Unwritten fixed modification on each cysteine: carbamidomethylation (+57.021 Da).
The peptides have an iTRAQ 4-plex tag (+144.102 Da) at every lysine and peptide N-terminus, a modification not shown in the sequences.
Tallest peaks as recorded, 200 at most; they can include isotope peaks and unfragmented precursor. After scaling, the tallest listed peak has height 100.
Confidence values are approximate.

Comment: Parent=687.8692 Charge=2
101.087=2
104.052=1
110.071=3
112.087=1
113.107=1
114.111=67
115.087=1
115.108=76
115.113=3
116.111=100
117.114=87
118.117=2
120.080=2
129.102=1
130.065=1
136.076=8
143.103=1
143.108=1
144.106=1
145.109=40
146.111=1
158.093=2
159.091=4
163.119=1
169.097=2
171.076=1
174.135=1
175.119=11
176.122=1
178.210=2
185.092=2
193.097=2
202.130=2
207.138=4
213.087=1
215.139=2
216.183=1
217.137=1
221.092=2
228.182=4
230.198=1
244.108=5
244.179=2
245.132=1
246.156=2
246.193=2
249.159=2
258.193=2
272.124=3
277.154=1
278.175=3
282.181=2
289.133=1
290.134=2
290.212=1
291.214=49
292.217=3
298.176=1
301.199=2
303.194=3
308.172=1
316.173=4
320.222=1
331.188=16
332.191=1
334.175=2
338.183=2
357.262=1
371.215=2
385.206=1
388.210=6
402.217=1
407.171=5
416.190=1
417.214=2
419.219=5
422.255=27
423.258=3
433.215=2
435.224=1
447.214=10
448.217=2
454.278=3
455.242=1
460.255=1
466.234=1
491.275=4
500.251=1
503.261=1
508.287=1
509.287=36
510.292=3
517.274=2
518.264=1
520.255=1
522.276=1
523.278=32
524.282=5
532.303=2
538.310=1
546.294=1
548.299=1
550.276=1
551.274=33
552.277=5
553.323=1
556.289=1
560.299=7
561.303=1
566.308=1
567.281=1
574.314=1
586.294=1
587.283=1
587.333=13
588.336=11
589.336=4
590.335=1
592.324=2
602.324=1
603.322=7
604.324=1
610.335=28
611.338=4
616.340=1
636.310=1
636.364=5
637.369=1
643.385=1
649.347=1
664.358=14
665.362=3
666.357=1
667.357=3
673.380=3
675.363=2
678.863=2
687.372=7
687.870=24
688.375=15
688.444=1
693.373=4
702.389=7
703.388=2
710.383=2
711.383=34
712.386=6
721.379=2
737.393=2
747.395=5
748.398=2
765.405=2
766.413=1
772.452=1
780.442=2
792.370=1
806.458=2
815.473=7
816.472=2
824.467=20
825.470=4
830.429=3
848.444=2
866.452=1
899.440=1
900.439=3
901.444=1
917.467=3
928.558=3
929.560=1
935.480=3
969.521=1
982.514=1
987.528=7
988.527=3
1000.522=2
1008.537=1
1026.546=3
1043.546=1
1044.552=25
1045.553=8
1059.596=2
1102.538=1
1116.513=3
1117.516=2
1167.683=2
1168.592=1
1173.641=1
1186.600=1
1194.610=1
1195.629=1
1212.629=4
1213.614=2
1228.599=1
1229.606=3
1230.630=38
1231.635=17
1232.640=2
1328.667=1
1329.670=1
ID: WGYLTTSMK - 0.99
Molecular formula: C58[13C]6H99N13[15N]2O16S | Precursor error: -1.3 ppm | Cleavages seen: 8 of 8 | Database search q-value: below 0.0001 | Protein: Ciliary microtubule inner protein 1 (Cimip1, Q9DA42) | Protein positions: 41-49 | Organism: Mus musculus
Assigned peaks: imm(M) at 104.052, reporter ion at 114.111, reporter ion at 115.108, reporter ion at 115.113, reporter ion at 116.111, reporter ion at 117.114, reporter ion iso1 at 118.117, imm(Y) at 136.076, tag ion at 145.109, tag ion iso1 at 146.111, imm(W) at 159.091, internal GY-CO at 193.097, internal LT at 215.139, internal GY at 221.092, internal YL-CO at 249.159, internal TTS-H2O at 272.124, internal YL at 277.154, internal TTS at 290.134, y1 at 291.214, y1 iso1 at 292.217, a1 at 303.194, b1 at 331.188, b1 iso1 at 332.191, internal GYL at 334.175, b2 at 388.210, y2 at 422.255, y2 iso1 at 423.258, internal GYLT at 435.224, y3-H2O at 491.275, y3 at 509.287, y3 iso1 at 510.292, a3 at 523.278, a3 iso1 at 524.282, b3 at 551.274, b3 iso1 at 552.277, y4-H2O at 592.324, y4 at 610.335, y4 iso1 at 611.338, a4 at 636.364, a4 iso1 at 637.369, b4 at 664.358, b4 iso1 at 665.362, precursor-H2O++ at 678.863, precursor++ at 687.870, precursor++ iso1 at 688.375, y5-H2O at 693.373, y5 at 711.383, y5 iso1 at 712.386, b5-H2O at 747.395, b5-H2O iso1 at 748.398, b5 at 765.405, b5 iso1 at 766.413, y6-H2O at 806.458, y6 at 824.467, y6 iso1 at 825.470, b6-H2O at 848.444, b6 at 866.452, b7-H2O at 935.480, y7-H2O at 969.521, y7 at 987.528, y7 iso1 at 988.527, y8-H2O at 1026.546, y8 at 1044.552, y8 iso1 at 1045.553

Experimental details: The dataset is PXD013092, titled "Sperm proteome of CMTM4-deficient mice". Derived from Mus musculus. The sample: material: sperm; itraq mix: Cmtm4 knockout and wild type. Peptides were generated by digestion with trypsin. What were the spectra measured on? Q Exactive.